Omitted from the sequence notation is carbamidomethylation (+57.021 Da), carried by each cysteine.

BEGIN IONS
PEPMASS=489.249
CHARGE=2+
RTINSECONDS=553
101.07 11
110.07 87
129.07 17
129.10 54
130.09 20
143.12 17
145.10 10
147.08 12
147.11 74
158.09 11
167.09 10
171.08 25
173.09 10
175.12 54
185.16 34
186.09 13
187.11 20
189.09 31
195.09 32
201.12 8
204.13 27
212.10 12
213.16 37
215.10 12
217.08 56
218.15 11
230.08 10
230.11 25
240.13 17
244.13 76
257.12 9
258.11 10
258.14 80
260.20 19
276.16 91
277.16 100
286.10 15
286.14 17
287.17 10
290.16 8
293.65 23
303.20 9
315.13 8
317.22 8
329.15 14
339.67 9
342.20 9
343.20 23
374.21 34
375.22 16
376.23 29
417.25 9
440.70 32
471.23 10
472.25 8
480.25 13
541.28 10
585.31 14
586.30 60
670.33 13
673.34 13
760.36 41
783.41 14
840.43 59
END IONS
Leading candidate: HGLETQHR
P(correct): 0.99
Not ruled out: n/a
Modifications: none
Chemical formula: C40H64N16O13
Calculated monoisotopic mass: 976.4839 Da
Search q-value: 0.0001
Protein match: Protein Hook homolog 2 (HOOK2, Q96ED9)
Residues: 497-504
Taxon: Homo sapiens
Measured neutral mass: 976.483 Da
Order taken from the database: T5-H7
Peak labels: 110.07: immonium H, 840.43: y7+, 175.12: y1+, 195.09: b2+, 783.41: y6+, 670.33: y5+, 480.25: precursor-H2O++, 158.09: y1-NH3+, 101.07: immonium Q, 541.28: y4+, 167.09: a2+, 290.16: b3-H2O+

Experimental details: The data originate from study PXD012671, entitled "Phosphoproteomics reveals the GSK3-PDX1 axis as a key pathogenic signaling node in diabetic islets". Species listed for the study: Homo sapiens and Mus musculus. Digestion enzyme: trypsin. The instrument was Q Exactive, and the fragmentation method was HCD.